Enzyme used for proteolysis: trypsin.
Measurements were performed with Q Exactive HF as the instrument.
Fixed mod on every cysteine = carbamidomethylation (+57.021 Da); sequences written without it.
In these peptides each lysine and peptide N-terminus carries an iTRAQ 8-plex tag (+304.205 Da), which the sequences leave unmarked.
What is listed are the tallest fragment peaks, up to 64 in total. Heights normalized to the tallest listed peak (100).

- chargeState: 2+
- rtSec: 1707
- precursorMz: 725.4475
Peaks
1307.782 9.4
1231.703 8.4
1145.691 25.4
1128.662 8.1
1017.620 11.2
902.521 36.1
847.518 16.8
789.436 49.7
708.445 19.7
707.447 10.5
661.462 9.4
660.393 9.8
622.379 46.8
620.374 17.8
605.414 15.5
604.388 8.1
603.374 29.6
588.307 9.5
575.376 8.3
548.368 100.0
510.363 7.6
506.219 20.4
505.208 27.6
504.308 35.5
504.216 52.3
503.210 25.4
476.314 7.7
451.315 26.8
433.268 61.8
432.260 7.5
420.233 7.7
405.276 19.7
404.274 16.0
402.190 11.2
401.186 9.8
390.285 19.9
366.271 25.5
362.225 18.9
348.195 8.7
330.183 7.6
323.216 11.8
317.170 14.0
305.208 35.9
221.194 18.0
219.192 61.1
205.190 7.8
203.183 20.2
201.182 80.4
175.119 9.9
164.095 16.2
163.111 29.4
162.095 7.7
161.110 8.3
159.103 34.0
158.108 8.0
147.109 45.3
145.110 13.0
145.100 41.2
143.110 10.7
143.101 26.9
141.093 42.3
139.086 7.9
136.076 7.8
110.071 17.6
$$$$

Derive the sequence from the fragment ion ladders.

The precursor m/z of 725.4475 at charge 2+ translates to a neutral mass of 1448.880 Da.

Reading the y ions from the C-terminus, with water plus a proton (19.018) as the start:
y1 451.315: +432.297 = K(+304.21)
y2 548.368: +97.053 = P
y ion 847.518: +299.150 = a gap that fits L/I + W (order open)
y ion 1017.620: +170.102 = a gap that fits A + V, or G + L/I (order open)
Last y -> MH+ (whole peptide): 432.27 = Q with the terminal +304.21

Take a proton (1.007) as the start and read the b series from the N-terminus:
b1 433.268: +432.261 = Q with the terminal +304.21
b2 504.308: +71.040 = A
b3 603.374: +99.066 = V
b4 660.393: +57.019 = G
b5 789.436: +129.043 = E
b6 902.521: +113.085 = L/I
From the end of the b ladder to the whole peptide (MH+, less water): 529.36 = a gap that fits K(+304.21) + P (order open)

Result: QAVGEIPK, 1448.881 Da (calculated). Caveat: nothing in these steps tells L from I.

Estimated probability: 0.99
Fragment annotation: {"a1": 405.28, "b1": 433.27, "y1": 451.32, "a2": 476.31, "b2": 504.31, "y2": 548.37, "a3": 575.38, "b3": 603.37, "b4": 660.39, "b5": 789.44, "y5": 847.52, "b6": 902.52, "y7": 1017.62}